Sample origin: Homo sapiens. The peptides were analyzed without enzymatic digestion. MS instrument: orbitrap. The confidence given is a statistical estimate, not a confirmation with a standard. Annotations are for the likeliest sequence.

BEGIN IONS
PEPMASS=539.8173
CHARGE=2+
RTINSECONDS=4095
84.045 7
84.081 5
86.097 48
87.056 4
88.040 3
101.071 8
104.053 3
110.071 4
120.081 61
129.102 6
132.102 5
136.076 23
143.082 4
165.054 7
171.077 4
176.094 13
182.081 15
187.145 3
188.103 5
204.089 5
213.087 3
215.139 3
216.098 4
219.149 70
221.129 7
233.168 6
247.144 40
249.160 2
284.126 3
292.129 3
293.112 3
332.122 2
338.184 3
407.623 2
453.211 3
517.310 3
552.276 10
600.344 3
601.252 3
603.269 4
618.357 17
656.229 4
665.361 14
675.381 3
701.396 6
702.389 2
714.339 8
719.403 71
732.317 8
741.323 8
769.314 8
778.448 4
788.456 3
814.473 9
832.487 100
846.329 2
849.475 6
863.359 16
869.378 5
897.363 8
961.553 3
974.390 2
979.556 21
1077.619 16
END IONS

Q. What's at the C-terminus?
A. It is leucine or isoleucine (L/I).

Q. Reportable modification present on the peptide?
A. No, none.

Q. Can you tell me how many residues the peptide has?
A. Peptide length = 9 residues.

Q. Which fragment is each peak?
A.
m/z 132.102: y1 +L
m/z 517.310: y4 +RQT
m/z 618.357: y5 +T
m/z 719.403: y6 +T
m/z 832.487: y7 +L
m/z 979.556: y8 +F
m/z 247.144: b2 +VF
m/z 215.139: y2-H2O
m/z 600.344: y5-H2O
m/z 814.473: y7-H2O
m/z 961.553: y8-H2O
m/z 701.396: b6-NH3
m/z 219.149: a2
m/z 84.045: Imm-Q-NH3
m/z 86.097: Imm-L/I
m/z 101.071: Imm-Q
m/z 120.081: Imm-F

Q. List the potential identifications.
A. VFLTTRQTL (99%)
Likely co-fragmented peptide: ETALLVDRY, charge 2, m/z 540.29; its peaks: y1 182.081, y2 338.184, y3 453.211, y4 552.276, y5 665.361, y6 778.448